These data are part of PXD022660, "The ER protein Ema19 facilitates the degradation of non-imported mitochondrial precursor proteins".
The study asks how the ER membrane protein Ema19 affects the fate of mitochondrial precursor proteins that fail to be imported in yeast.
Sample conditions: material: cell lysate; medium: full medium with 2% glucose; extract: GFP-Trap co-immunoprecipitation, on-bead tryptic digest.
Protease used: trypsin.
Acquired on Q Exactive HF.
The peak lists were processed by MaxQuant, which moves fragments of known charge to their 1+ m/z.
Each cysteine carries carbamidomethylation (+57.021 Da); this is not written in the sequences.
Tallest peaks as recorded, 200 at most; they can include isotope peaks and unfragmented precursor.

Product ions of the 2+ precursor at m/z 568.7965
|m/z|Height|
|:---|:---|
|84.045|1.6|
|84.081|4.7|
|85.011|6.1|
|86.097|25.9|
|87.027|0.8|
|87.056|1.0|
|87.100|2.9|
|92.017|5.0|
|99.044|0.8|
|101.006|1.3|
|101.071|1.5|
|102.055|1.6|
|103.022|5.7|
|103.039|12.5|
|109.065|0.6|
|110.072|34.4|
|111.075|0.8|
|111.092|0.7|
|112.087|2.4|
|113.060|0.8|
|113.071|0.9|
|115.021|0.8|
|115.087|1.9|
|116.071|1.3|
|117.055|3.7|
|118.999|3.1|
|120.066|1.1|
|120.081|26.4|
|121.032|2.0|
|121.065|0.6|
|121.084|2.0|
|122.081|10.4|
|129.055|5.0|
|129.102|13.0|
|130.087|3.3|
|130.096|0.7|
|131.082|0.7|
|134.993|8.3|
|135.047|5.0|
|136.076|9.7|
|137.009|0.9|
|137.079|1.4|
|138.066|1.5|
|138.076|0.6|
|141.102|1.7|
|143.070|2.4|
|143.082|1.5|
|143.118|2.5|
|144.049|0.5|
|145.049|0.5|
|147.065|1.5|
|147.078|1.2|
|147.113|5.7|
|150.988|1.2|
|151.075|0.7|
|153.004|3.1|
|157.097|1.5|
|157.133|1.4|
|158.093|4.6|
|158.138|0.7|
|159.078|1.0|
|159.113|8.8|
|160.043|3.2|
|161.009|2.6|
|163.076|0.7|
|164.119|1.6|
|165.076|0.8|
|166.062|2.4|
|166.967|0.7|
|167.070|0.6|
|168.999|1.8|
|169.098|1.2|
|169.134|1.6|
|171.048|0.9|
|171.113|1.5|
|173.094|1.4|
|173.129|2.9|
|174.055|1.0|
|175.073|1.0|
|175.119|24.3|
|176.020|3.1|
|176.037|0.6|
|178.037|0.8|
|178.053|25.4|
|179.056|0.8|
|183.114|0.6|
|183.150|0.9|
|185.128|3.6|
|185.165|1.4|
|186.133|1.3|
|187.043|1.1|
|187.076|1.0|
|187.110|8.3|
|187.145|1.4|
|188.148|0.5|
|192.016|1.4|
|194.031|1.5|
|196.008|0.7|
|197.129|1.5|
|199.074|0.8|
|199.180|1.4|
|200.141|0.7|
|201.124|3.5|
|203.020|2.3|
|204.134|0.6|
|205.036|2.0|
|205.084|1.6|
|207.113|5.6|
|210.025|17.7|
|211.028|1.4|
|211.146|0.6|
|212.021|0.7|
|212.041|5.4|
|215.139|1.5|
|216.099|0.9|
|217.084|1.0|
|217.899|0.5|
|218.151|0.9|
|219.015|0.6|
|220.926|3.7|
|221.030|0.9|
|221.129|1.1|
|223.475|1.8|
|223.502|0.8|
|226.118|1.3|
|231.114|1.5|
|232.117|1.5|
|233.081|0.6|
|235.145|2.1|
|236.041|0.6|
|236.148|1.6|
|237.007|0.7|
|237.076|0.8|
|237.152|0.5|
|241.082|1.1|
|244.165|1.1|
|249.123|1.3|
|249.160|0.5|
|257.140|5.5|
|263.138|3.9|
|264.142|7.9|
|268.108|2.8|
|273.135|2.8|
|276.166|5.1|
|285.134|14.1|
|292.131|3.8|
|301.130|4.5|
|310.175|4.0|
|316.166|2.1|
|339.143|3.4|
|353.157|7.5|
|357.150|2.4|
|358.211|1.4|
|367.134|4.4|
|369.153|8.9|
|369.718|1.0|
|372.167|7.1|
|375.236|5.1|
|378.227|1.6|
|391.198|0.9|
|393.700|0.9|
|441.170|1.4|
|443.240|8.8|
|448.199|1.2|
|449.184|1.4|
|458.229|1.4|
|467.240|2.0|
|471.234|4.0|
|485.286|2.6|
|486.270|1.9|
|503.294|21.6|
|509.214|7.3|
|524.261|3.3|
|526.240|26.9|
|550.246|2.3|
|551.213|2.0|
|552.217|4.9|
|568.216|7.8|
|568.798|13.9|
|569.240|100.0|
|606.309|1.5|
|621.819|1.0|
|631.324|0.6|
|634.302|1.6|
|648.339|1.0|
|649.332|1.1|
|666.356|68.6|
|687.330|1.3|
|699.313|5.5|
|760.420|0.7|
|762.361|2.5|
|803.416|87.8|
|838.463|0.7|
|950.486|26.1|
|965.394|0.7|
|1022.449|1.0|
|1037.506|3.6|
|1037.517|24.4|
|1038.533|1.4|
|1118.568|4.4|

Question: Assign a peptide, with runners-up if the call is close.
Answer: VSFHYQVTR
Match probability: 0.99

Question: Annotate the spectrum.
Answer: y1 = 175.119; y2 = 276.166; y3 = 375.236; y4 = 503.294; y5 = 666.356; y6 = 803.416; y7 = 950.486; y8 = 1037.517; b2 = 187.110; b4 = 471.234; b5 = 634.302; b6 = 762.361; y1-NH3 = 158.093; y3-NH3 = 358.211; y4-H2O = 485.286; y4-NH3 = 486.270; y5-NH3 = 649.332; y6-NH3 2+ = 393.700; b2-H2O = 169.098; b3-H2O = 316.166; a2 = 159.113; a4 = 443.240; parent 2+ = 568.798; int(VT-CO) = 173.129; int(VT-H2O) = 183.114; int(VT) = 201.124; int(FH-CO) = 257.140; int(HY-CO) = 273.135; int(FH) = 285.134; int(YQ) = 292.131; int(HY) = 301.130; int(SFH) = 372.167; int(YQV) = 391.198; int(FHY) = 448.199; imm(Q-NH3) = 84.045; imm(Q) = 101.071; imm(H) = 110.072; imm(R-NH3) = 112.087; imm(F) = 120.081; imm(Y) = 136.076; imm(H) isotope = 111.075; imm(F) isotope = 121.084; imm(Y) isotope = 137.079

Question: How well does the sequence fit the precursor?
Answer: Referenced to the computed m/z of 568.7960, the error is +0.9 ppm.

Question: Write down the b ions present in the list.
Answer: b2, b4, b5 and b6.

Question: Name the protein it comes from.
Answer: Low specificity L-threonine aldolase (GLY1, P37303, Saccharomyces cerevisiae), residues 326 to 334.

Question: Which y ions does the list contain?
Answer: y1, y2, y3, y4, y5, y6, y7 and y8.